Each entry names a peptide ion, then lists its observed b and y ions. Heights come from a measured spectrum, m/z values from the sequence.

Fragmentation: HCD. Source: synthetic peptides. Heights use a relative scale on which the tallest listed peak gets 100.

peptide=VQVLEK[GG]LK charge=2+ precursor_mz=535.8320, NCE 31
147.1128 4 [y1]
228.1343 67 [b2]
260.1969 3 [y2]
327.2027 13 [b3]
372.7343 2 [y5²⁺]
486.2979 2 [y7²⁺]
502.3347 13 [y3]
631.3774 23 [y4]
744.4614 52 [y5]
843.5298 100 [y6]
971.5884 5 [y7]

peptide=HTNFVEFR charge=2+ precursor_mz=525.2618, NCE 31
175.1190 21 [y1]
239.1139 71 [b2]
322.1874 82 [y2]
353.1568 4 [b3]
451.2299 10 [y3]
500.2252 7 [b4]
550.2984 15 [y4]
599.2936 5 [b5]
697.3668 22 [y5]
728.3362 11 [b6]
811.4097 90 [y6]
875.4046 1 [b7]
912.4574 100 [y7]

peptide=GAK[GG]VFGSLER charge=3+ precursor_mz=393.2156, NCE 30
129.0659 8 [b2]
175.1190 22 [y1]
186.1055 2 [b3²⁺]
209.1264 3 [y3²⁺]
252.6425 2 [y4²⁺]
304.1616 25 [y2]
354.6874 1 [y6²⁺]
371.2037 38 [b3]
417.2456 21 [y3]
470.2722 16 [b4]
502.2640 2 [b9²⁺]
504.2776 25 [y4]
525.2905 1 [y8²⁺]
561.2991 100 [y5]
617.3406 2 [b5]
674.3621 2 [b6]
708.3675 39 [y6]
807.4359 6 [y7]

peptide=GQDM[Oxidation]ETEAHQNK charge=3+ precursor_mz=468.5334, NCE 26
147.1128 6 [y1]
186.0873 28 [b2]
261.1557 4 [y2]
263.6403 3 [y4²⁺]
299.1588 7 [y5²⁺]
301.1143 4 [b3]
389.2143 4 [y3]
414.2039 9 [y7²⁺]
478.7253 13 [y8²⁺]
526.2732 8 [y4]
552.2429 15 [y9²⁺]
597.3104 7 [y5]
609.7564 100 [y10²⁺]
726.3529 5 [y6]
827.4006 7 [y7]
956.4432 8 [y8]

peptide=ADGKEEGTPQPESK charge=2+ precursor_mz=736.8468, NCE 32
147.1128 6 [y1]
187.0713 4 [b2]
234.1448 35 [y2]
363.1874 3 [y3]
372.1878 5 [b4]
460.2402 100 [y4]
501.2303 20 [b5]
588.2988 1 [y5]
615.3041 7 [y11²⁺]
630.2729 11 [b6]
643.8148 29 [y12²⁺]
685.3515 48 [y6]
687.2944 4 [b7]
701.3282 6 [y13²⁺]
786.3992 7 [y7]
788.3421 19 [b8]
843.4207 27 [y8]
972.4633 28 [y9]
1013.4534 19 [b10]
1101.5059 37 [y10]
1239.5488 6 [b12]
1286.6223 2 [y12]
1326.5808 1 [b13]

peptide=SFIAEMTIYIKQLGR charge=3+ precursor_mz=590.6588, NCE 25
235.1077 33 [b2]
348.1918 11 [b3]
419.2289 3 [b4]
439.2664 1 [y7²⁺]
473.2831 2 [y4]
495.8084 1 [y8²⁺]
546.3322 4 [y9²⁺]
601.3780 3 [y5]
611.8525 11 [y10²⁺]
676.3738 32 [y11²⁺]
711.8923 100 [y12²⁺]
714.4621 2 [y6]
768.4343 93 [y13²⁺]
877.5254 4 [y7]
990.6095 1 [y8]
1091.6571 1 [y9]

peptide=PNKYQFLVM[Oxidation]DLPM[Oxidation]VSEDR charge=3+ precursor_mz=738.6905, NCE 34
175.1190 39 [y1]
212.1030 18 [b2]
290.1459 16 [y2]
340.1979 18 [b3]
389.6978 3 [b6²⁺]
419.1885 7 [y3]
425.1922 49 [y7²⁺]
446.2398 5 [b7²⁺]
495.7740 3 [b8²⁺]
503.2613 11 [b4]
506.2205 31 [y4]
605.2889 39 [y5]
626.8052 20 [b10²⁺]
631.3198 16 [b5]
662.2996 3 [y11²⁺]
752.3243 16 [y6]
778.3882 18 [b6]
849.3771 100 [y7]
891.4723 20 [b7]
962.4612 8 [y8]
990.5407 11 [b8]
1077.4882 13 [y9]
1224.5236 5 [y10]
1252.6030 7 [b10]
1365.6871 3 [b11]

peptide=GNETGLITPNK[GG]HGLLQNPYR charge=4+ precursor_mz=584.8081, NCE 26
172.0717 24 [b2]
218.1212 6 [y3²⁺]
301.1143 10 [b3]
402.1619 3 [b4]
435.2350 25 [y3]
517.6111 23 [y12³⁺]
549.2780 16 [y4]
551.2936 28 [y13³⁺]
588.9883 22 [y14³⁺]
626.6830 7 [y15³⁺]
645.6901 23 [y16³⁺]
670.3651 10 [y10²⁺]
677.3365 10 [y5]
679.3727 19 [y17³⁺]
685.3515 4 [b7]
722.3869 11 [y18³⁺]
727.3866 11 [y11²⁺]
775.9130 100 [y12²⁺]
790.4206 7 [y6]
826.4368 81 [y13²⁺]
882.9788 29 [y14²⁺]
968.0316 6 [y16²⁺]